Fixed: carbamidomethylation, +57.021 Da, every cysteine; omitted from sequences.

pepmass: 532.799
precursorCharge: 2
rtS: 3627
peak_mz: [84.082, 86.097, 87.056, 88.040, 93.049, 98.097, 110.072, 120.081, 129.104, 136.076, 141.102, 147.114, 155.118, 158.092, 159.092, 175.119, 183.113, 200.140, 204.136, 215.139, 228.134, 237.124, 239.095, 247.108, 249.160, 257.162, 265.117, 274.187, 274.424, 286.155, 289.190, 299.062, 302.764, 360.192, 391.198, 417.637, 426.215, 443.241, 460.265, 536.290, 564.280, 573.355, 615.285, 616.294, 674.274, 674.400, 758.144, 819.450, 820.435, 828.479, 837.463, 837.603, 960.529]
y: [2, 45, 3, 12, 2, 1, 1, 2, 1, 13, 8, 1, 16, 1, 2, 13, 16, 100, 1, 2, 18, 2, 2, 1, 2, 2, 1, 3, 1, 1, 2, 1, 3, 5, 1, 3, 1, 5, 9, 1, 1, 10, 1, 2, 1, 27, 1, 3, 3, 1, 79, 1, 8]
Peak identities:
y1: 175.119
y2: 274.187
y3: 460.265
y4: 573.355
y5: 674.400
y6: 837.463
b2: 228.134
b3: 391.198
y1-NH3: 158.092
y2-NH3: 257.162
y3-NH3: 443.241
y6-H2O: 819.450
y6-NH3: 820.435
a1: 87.056
a2: 200.140
int(TL): 215.139
int(YT-CO): 237.124
int(YT-H2O): 247.108
int(YT): 265.117
int(WV): 286.155
int(YTLW): 564.280
immonium L/I: 86.097
immonium Y: 136.076
immonium W: 159.092
Peptide call: NIYTLWVR (prob. 99%)
Molecular formula: C51H77N13O12
Calculated monoisotopic mass: 1063.5815 Da
Bonds covered: 6 of 7
Species: Drosophila melanogaster
Stretches of unproven order: N1-I2

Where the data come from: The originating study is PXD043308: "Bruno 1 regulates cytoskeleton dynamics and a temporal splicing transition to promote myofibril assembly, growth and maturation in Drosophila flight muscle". Sampled organism(s): Drosophila melanogaster. Sample conditions: material: flight muscle. The peptides come from proteins digested with trypsin. Instrument: Q Exactive HF; fragmentation: HCD.